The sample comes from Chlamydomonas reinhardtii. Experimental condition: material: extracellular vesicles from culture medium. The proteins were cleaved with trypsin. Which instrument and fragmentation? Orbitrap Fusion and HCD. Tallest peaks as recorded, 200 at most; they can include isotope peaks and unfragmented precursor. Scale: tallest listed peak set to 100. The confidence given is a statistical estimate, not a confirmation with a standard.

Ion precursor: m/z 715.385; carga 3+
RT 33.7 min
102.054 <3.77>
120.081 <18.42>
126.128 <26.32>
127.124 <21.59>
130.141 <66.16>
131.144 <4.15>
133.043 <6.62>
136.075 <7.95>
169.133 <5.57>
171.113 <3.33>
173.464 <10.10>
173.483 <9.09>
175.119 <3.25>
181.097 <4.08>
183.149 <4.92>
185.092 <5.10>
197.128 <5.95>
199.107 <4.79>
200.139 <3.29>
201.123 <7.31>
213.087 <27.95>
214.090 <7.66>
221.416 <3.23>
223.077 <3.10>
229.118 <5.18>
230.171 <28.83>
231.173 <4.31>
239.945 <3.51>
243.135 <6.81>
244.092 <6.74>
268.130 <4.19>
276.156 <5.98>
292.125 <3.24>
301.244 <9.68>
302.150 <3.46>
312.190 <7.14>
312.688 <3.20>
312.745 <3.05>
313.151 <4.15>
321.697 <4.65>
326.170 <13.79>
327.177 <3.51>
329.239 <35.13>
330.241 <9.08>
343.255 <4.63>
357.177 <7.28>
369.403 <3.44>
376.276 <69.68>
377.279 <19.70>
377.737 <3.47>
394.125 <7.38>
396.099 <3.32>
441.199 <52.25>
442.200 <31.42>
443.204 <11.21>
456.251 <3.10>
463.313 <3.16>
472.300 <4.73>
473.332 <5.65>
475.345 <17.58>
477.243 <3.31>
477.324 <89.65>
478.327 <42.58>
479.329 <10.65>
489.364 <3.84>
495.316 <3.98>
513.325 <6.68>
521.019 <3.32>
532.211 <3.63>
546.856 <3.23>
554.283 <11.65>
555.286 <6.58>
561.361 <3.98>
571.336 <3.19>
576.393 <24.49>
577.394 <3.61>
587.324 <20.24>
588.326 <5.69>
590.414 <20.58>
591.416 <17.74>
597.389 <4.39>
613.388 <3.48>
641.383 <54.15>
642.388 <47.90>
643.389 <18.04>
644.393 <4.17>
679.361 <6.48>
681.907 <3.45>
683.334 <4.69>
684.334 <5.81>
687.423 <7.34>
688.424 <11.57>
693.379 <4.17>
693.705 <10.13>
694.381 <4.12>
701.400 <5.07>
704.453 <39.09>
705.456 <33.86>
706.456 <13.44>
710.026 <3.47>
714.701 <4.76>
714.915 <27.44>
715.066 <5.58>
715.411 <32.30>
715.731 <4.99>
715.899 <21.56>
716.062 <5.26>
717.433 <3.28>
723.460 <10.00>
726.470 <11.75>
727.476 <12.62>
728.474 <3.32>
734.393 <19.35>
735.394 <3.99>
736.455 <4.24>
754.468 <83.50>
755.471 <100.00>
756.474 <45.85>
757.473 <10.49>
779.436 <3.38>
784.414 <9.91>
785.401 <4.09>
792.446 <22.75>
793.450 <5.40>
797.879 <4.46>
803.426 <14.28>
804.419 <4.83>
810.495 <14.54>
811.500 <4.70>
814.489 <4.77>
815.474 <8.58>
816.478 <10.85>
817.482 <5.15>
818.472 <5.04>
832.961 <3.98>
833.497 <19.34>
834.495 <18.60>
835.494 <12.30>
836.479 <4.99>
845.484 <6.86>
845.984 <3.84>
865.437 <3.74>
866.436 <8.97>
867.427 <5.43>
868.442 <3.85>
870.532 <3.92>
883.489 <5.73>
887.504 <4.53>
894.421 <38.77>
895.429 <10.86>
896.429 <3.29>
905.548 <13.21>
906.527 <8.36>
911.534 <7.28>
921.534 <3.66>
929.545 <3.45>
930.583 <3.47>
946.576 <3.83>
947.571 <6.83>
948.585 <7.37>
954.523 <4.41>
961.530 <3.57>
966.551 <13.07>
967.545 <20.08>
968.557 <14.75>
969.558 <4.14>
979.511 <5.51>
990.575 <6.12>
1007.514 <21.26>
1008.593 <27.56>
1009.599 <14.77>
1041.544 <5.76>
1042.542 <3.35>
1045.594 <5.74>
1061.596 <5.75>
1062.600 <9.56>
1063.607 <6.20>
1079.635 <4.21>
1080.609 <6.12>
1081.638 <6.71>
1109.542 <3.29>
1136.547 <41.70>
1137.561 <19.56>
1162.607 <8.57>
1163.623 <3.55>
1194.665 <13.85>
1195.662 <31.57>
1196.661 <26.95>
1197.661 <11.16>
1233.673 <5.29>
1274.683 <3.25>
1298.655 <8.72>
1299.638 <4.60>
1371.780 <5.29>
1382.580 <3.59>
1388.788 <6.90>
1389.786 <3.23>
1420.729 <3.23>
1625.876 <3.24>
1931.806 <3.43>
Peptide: [+229.1629]-LEN[+0.9840]FC[+57.0215]IEPTSFTVK[+229.1629]
Est. probability: 0.99
Chemical formula: C92[13C]8H156N18[15N]2O29S
Calculated monoisotopic mass: 2143.1277 Da
Bond coverage: 13 of 13
Neutral mass: 2143.133 Da
Residues the ladder does not order: none
Peak annotations:
- y1, 376.276
- y2, 475.345
- y3, 576.393
- y4, 723.460
- y5, 810.495
- y6, 911.534
- y7, 1008.593
- b1, 343.255
- b2, 472.300
- b3, 587.324
- b4, 734.393
- b5, 894.421
- b6, 1007.514
- b7, 1136.547
- y7-H2O, 990.575
- a6, 979.511
- imm. E, 102.054
- imm. F, 120.081
- imm. C(cam), 133.043
- whole tag, 230.171
- reporter, 126.128
- reporter, 127.124
- reporter, 130.141
- reporter, 131.144
- whole tag isotope, 231.173
- y1 isotope, 377.279
- y3 isotope, 577.394
- b3 isotope, 588.326
- b4 isotope, 735.394
- y5 isotope, 811.500
- b5 isotope, 895.429
- b5 2nd isotope, 896.429
- y7 isotope, 1009.599